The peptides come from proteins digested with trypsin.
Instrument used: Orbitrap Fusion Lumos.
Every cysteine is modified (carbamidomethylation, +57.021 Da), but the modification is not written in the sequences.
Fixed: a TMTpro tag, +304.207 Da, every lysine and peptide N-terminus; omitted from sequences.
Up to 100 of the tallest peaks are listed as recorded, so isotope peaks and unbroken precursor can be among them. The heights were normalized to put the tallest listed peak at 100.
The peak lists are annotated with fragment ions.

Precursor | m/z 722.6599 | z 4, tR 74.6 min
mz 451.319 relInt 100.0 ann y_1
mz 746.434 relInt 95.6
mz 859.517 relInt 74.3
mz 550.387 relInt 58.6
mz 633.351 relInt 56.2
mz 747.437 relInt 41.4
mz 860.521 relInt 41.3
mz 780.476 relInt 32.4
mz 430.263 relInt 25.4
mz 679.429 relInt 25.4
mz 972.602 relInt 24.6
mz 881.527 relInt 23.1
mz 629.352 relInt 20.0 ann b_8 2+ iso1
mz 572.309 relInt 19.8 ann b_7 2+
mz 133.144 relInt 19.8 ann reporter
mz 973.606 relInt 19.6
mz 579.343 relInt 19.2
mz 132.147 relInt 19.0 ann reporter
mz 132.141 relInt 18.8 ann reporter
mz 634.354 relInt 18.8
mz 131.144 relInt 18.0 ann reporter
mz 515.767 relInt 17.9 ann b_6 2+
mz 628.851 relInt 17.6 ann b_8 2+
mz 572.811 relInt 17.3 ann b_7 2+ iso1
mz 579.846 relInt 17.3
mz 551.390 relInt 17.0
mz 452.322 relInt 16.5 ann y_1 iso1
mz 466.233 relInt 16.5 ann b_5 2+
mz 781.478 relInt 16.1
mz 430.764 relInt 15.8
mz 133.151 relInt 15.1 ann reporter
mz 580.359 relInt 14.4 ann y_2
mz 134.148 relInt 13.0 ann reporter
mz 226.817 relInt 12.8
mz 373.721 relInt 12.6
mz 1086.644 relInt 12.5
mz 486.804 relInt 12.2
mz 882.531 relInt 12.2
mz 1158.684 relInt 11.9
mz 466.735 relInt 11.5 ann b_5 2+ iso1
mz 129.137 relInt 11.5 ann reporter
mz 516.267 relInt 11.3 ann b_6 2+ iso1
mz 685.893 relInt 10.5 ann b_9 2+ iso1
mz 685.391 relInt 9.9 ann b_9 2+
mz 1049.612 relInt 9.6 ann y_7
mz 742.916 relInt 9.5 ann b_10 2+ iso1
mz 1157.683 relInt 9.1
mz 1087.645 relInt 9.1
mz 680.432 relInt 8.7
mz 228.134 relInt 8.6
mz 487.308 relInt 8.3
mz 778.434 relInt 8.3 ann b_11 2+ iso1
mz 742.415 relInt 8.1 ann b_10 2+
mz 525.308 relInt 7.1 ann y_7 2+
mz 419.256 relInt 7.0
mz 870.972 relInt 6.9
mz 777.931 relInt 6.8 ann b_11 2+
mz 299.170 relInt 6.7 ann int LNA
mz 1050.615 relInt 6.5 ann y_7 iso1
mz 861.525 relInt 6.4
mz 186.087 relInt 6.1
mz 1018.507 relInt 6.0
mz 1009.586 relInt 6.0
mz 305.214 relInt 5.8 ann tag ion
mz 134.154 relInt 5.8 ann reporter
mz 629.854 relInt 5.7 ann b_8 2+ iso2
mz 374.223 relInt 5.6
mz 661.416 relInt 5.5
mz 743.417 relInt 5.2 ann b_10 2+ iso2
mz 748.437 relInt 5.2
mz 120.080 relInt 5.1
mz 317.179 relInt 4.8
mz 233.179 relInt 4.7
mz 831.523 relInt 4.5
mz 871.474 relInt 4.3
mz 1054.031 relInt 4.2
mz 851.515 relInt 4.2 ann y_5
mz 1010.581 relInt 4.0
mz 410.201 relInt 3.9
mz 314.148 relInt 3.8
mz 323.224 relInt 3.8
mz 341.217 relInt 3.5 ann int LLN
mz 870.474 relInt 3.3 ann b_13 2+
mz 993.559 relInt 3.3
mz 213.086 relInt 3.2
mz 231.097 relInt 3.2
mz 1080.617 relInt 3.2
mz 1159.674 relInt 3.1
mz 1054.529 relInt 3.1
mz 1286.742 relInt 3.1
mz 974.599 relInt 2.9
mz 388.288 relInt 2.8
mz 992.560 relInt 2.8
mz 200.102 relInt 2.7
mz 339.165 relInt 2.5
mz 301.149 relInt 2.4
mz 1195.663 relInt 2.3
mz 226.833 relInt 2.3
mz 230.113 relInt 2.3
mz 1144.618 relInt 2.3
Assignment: MQTEHVILLNAQGVPTGTLEK (confident)
Modified residues: only the fixed ones
Chemical formula: C115[13C]14H217N29[15N]4O38S
Precursor mass error: -1.0 ppm
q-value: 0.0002
Precursor neutral mass: 2886.610 Da